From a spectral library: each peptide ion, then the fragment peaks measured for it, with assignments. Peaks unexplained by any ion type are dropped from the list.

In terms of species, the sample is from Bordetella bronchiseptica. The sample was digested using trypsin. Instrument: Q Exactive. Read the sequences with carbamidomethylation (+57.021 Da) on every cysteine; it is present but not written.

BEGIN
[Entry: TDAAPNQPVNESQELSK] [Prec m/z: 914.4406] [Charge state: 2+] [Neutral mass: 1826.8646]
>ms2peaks
101.0715=6 = immonium Q;
129.1023=8 = y1-H2O;
130.0866=5 = y1-NH3;
147.1129=9 = y1;
184.1081=8 = int(PN-CO);
189.0873=7 = a2;
212.1030=56 = int(PN);
216.1339=4 = y2-H2O;
217.0820=56 = b2;
226.0823=4 = int(NE-H2O);
234.1449=22 = y2;
243.1105=8 = int(NQ);
244.0921=4 = int(NE);
258.1083=4 = int(QE);
260.1236=4 = a3;
270.1084=7 = b3-H2O;
288.1190=84 = b3;
311.1706=4 = int(PVN);
331.1619=5 = a4;
340.1616=66 = int(PNQ);
345.1413=4 = int(ESQ);
347.2286=11 = y3;
359.1563=11 = b4;
411.1985=5 = int(APNQ);
440.2140=6 = int(PVNE);
476.2724=7 = y4;
536.2839=5 = int(PNQPV);
570.2567=4 = b6;
604.3339=5 = y5;
620.8114=3 = y11-H2O++;
681.2902=4 = b7-NH3;
691.3619=18 = y6;
698.3116=5 = b7;
726.8538=5 = y13-NH3++;
735.3656=13 = y13++;
820.4017=8 = y7;
917.4241=3 = y8-NH3;
934.4481=21 = y8;
1033.5145=7 = y9;
1112.5552=5 = y10-H2O;
1130.5693=100 = y10;
1241.6035=10 = y11-NH3;
1258.6249=6 = y11;
1372.6708=6 = y12;
1452.7092=5 = y13-NH3;
1469.7251=29 = y13
END
Chance of being right: 99%

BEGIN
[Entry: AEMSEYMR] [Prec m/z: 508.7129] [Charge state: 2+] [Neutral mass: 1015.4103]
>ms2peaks
102.0556=68 = immonium E;
104.0535=44 = immonium M;
112.0869=5 = immonium R-NH3;
136.0759=19 = immonium Y;
158.0925=10 = y1-NH3;
173.0923=100 = a2;
175.1191=59 = y1;
189.0876=6 = int(SE-CO);
191.0851=4 = int(MS-CO);
201.0872=55 = b2;
217.0810=12 = int(SE);
219.0799=7 = int(MS);
267.1162=4 = int(YM-CO);
289.1333=15 = y2-NH3;
295.1121=4 = int(YM);
306.1584=10 = y2;
330.1111=8 = int(EMS-H2O);
348.1217=6 = int(EMS);
380.1457=8 = int(SEY);
452.1968=8 = y3-NH3;
469.2240=27 = y3;
598.2653=16 = y4;
685.2971=71 = y5;
816.3379=63 = y6
END
Chance of being right: 99%